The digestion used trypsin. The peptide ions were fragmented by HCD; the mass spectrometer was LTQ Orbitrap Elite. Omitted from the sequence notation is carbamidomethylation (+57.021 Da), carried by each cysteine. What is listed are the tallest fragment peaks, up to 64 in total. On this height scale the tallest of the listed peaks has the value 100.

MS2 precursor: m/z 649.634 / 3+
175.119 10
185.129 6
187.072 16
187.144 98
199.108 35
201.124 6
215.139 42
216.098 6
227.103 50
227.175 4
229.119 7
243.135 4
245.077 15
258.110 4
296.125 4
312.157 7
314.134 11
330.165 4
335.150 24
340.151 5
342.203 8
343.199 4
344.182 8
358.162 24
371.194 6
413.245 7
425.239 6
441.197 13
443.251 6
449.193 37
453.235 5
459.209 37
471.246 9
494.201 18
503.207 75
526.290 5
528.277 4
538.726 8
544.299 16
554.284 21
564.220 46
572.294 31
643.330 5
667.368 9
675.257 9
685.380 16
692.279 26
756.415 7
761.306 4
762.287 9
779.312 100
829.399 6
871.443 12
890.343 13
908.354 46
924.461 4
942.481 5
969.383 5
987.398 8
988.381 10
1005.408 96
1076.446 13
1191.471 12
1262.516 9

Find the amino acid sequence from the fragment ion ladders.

Precursor m/z 649.634 at 3+ works out to 1945.880 Da neutral mass.

Here is the y series, read from the C-terminus and starting from water plus a proton (19.018):
y1 175.119: +156.101 = R
y2 335.150: +160.031 = C(+57.02)
y3 449.193: +114.043 = N
y4 564.220: +115.027 = maybe D
y5 692.279: +128.059 = Q
y6 779.312: +87.033 = S
y7 908.354: +129.042 = E
y8 1005.408: +97.054 = P
y9 1076.446: +71.038 = A
y10 1191.471: +115.025 = D
y11 1262.516: +71.045 = A
What is left from the last y ion to MH+: 684.37 = an unresolved gap

b ions read from the N-terminal end; the starting point is a proton (1.007):
b2 215.139: +214.132 = tentatively L/I + T, order unknown
b3 344.182: +129.043 = E
b4 459.209: +115.027 = D
b5 572.294: +113.085 = L/I
b6 685.380: +113.086 = L/I
b7 756.415: +71.035 = A
b8 871.443: +115.028 = D
b9 942.481: +71.038 = A

Result: <214.132>EDLLADAPESQ<115.027>NCR, incomplete where a mass is shown. L stands for leucine or isoleucine, which have the same mass.

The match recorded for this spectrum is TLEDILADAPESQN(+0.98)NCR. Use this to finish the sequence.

214.132 Da is TL, whose residues add up to 214.132.
115.027 Da is N(+0.98), whose residues add up to 115.027.
Whole peptide: calculated 1945.869 Da, measured 1945.880.

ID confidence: fairly confident, 95%
Interpreted peaks: 175.119 (y1); 185.129 (LA internal); 187.072 (AD internal); 187.144 (a2); 199.108 (PE-CO internal); 201.124 (DI-CO internal); 215.139 (b2); 216.098 (SQ internal); 227.103 (PE internal); 227.175 (IL internal); 229.119 (DI internal); 243.135 (LE internal); 245.077 (ED internal); 258.110 (ADA internal); 296.125 (PES-H2O internal); 314.134 (PES internal); 335.150 (y2); 340.151 (LED-H2O internal); 342.203 (DIL internal); 344.182 (b3); 358.162 (LED internal); 371.194 (LADA internal); 441.197 (b4-H2O); 449.193 (y3); 459.209 (b4); 471.246 (LEDI internal); 494.201 (y8-H2O²⁺); 503.207 (y8²⁺); 538.726 (y9²⁺); 544.299 (a5); 554.284 (b5-H2O); 564.220 (y4); 572.294 (b5); 667.368 (b6-H2O); 675.257 (y5-NH3); 685.380 (b6); 692.279 (y5); 756.415 (b7); 761.306 (y6-H2O); 762.287 (y6-NH3); 779.312 (y6); 871.443 (b8); 890.343 (y7-H2O); 908.354 (y7); 924.461 (b9-H2O); 942.481 (b9); 987.398 (y8-H2O); 988.381 (y8-NH3); 1005.408 (y8); 1076.446 (y9); 1191.471 (y10); 1262.516 (y11)